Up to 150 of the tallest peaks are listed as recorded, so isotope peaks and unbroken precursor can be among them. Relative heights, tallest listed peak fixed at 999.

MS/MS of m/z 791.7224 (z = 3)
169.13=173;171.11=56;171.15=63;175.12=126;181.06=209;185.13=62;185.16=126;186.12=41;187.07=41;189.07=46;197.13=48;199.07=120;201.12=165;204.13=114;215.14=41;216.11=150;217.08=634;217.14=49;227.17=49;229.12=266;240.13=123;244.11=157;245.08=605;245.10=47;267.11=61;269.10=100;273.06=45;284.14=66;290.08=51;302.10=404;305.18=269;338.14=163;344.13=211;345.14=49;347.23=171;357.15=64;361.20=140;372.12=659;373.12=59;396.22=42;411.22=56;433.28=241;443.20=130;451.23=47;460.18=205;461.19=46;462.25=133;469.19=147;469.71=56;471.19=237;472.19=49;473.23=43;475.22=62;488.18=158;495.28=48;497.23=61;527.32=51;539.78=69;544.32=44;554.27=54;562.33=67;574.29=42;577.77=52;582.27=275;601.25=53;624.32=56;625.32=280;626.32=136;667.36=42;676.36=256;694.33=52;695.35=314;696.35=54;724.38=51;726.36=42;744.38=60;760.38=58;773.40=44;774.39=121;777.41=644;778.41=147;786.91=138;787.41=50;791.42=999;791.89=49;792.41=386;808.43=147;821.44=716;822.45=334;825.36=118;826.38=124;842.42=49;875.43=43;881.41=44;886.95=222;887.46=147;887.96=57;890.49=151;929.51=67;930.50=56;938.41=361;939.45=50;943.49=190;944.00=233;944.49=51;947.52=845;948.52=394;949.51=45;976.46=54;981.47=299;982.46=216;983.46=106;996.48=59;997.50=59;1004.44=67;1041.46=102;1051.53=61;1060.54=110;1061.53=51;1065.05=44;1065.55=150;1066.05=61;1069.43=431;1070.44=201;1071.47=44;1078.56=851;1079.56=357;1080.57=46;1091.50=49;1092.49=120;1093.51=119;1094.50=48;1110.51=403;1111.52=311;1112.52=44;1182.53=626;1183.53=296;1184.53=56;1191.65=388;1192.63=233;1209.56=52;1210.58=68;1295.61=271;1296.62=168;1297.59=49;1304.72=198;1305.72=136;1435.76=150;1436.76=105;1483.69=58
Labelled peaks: y2 at 204.13, y3 at 305.18, y4 at 433.28, y5 at 562.33, y6 at 676.36, y7 at 777.41, y8 at 890.49, y9 at 947.52, y10 at 1078.56, y10 2+ at 539.78, y11 at 1191.65, y12 at 1304.72, y13 at 1435.76, y14 2+ at 786.91, y16 2+ at 886.95, y17 2+ at 943.49, y19 2+ at 1065.05, b2 at 245.08, b3 at 302.10, b4 at 488.18, b5 at 601.25, b8 at 938.41, b8 2+ at 469.71, b9 at 1069.43, b10 at 1182.53, b11 at 1295.61, b13 at 1483.69, y2-H2O at 186.12, y5-H2O at 544.32, y7-NH3 at 760.38, y9-H2O at 929.51, y9-NH3 at 930.50, y10-H2O at 1060.54, y10-NH3 at 1061.53, y15-H2O 2+ at 842.42, a2 at 217.08, a4 at 460.18, int(GL) at 171.11, int(LA) at 185.13, int(EG) at 187.07, int(MG) at 189.07, int(LT-H2O) at 197.13, int(LT) at 215.14, int(GW-CO) at 216.11, int(LI) at 227.17, int(GW) at 244.11, int(EH) at 267.11, int(AEH) at 338.14, int(TNE) at 345.14, int(LAEH) at 451.23, int(AEHM) at 469.19, int(TNEK) at 473.23, int(HMLI) at 495.28, a4 iso1 at 461.19, y7 iso1 at 778.41, y14 2+ iso1 at 787.41, y9 iso1 at 948.52, b9 iso1 at 1070.44, y10 iso1 at 1079.56, y10 iso2 at 1080.57, b10 iso1 at 1183.53, b10 iso2 at 1184.53, y12 iso1 at 1305.72, y13 iso1 at 1436.76
Ranking:
1) DEGWLAEHMLIMGLTNEKTGK (confidence 99%)
PTMs: none | Precursor mass error: -2.1 ppm | Explained intensity: 50% | Cleavages seen: 17 of 20 | Species: Dreissena polymorpha | Measured neutral mass: 2372.145 Da

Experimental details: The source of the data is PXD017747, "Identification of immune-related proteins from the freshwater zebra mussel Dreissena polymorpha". The sample was taken from Dreissena polymorpha. The digestion used trypsin. Note that the instrument was Q Exactive HF.